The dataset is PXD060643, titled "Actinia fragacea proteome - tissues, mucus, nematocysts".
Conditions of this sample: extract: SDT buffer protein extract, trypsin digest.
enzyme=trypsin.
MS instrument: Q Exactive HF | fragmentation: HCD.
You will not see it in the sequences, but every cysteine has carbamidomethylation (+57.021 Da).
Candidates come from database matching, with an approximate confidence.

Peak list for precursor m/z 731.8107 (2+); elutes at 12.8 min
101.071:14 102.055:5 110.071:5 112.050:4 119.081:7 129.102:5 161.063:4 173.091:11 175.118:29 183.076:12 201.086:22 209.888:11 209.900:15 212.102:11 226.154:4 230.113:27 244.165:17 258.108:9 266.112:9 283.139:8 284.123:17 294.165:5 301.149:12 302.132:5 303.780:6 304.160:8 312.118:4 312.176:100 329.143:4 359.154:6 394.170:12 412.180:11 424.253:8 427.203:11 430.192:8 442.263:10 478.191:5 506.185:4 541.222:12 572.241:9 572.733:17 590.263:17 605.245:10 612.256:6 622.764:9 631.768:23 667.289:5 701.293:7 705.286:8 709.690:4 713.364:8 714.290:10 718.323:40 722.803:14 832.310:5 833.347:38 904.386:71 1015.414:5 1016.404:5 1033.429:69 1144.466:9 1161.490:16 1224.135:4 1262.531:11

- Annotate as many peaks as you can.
  175.12 [y1], 312.18 [y2], 427.20 [y3], 590.26 [y4], 718.32 [y5], 833.35 [y6], 904.39 [y7], 1033.43 [y8], 1161.49 [y9], 1262.53 [y10], 631.77 [y10 2+], 667.29 [y11 2+], 201.09 [b2], 302.13 [b3], 430.19 [b4], 294.17 [y2-H2O], 701.29 [y5-NH3], 1015.41 [y8-H2O], 1016.40 [y8-NH3], 1144.47 [y9-NH3], 572.24 [y9-H2O 2+], 572.73 [y9-NH3 2+], 622.76 [y10-H2O 2+], 183.08 [b2-H2O], 284.12 [b3-H2O], 412.18 [b4-H2O], 541.22 [b5-H2O], 612.26 [b6-H2O], 102.06 [a1], 173.09 [a2], 722.80 [parent-H2O 2+], 212.10 [TQ-H2O internal], 230.11 [TQ internal], 258.11 [QE internal], 283.14 [ATQ-H2O internal], 301.15 [ATQ internal], 329.14 [QEA internal], 359.15 [TQE internal], 478.19 [ADQY internal], 101.07 [imm Q], 110.07 [imm H]

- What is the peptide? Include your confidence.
  1. EATQEADQYDHR (confidence 0.99)

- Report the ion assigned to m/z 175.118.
  Ion: y1. m/z: 175.118. Corresponds to the last residue (R), charge 1+.

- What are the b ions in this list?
  b2, b3 and b4.